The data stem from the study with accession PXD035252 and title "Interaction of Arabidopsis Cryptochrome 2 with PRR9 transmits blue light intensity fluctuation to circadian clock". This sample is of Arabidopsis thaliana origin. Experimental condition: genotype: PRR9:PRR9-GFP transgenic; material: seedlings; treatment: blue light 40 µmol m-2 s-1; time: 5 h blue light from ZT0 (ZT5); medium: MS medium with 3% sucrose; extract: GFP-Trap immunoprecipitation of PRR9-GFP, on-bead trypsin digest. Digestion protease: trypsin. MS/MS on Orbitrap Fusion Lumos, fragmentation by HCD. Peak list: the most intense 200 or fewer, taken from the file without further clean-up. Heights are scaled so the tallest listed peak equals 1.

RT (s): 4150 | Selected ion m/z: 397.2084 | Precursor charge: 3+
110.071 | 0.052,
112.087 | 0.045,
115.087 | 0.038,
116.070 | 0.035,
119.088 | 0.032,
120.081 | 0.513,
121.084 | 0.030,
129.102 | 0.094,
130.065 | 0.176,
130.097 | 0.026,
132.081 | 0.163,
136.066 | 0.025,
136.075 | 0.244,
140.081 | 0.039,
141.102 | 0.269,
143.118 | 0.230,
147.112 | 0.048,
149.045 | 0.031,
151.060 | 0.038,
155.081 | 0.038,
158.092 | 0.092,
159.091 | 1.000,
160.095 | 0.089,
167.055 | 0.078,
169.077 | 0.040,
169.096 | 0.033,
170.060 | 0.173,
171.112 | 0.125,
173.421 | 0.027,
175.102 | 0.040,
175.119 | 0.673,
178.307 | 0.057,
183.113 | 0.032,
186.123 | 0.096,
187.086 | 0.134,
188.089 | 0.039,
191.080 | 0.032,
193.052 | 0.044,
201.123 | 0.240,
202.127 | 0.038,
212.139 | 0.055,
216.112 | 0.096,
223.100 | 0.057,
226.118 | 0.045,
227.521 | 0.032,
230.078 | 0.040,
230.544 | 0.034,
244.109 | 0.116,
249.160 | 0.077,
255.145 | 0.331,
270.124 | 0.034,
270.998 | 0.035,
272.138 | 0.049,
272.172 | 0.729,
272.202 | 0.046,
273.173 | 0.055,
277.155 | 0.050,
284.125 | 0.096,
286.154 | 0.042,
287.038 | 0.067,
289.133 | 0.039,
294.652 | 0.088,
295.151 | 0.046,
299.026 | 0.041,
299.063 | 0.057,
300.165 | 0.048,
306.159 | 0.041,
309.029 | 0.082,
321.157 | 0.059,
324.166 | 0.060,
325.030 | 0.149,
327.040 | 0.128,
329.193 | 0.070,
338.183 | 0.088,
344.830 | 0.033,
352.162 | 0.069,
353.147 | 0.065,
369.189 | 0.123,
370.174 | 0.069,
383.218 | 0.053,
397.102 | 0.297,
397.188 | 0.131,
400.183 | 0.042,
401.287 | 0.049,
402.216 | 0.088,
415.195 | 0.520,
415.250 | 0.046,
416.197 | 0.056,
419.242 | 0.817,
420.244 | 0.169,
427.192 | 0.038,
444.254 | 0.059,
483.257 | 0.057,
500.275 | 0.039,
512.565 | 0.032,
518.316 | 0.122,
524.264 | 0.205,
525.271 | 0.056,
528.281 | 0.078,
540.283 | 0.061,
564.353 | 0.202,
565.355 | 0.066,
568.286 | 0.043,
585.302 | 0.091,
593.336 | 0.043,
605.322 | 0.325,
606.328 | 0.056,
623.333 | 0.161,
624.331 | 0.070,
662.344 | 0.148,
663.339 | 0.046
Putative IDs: {"[+57.0215]-KGGDLGWFPR": 0.65, "KGGD[+57.0215]LGWFPR": 0.05, "another sequence or form": 0.30}
Marked peaks for the first candidate: immonium W 159.091, y3 419.242, y2 272.172, y1 175.119, b4 415.195, immonium F 120.081, y2-NH3 255.145, y4 605.322, internal LG-CO 143.118, y3 isotope 420.244, y5 662.344, internal LG 171.112, internal GW 244.109, b1 186.123, internal GW-CO 216.112, y1-NH3 158.092, b6 585.302, immonium W isotope 160.095, y3-NH3 402.216, y4-NH3 2+ 294.652, b5 528.281, y4 isotope 606.328, b4 isotope 416.197, y2 isotope 273.173, b3 300.165, y4-NH3 2+ isotope 295.151, immonium R-NH3 112.087, b2-NH3 226.118, internal GGD 230.078, immonium F isotope 121.084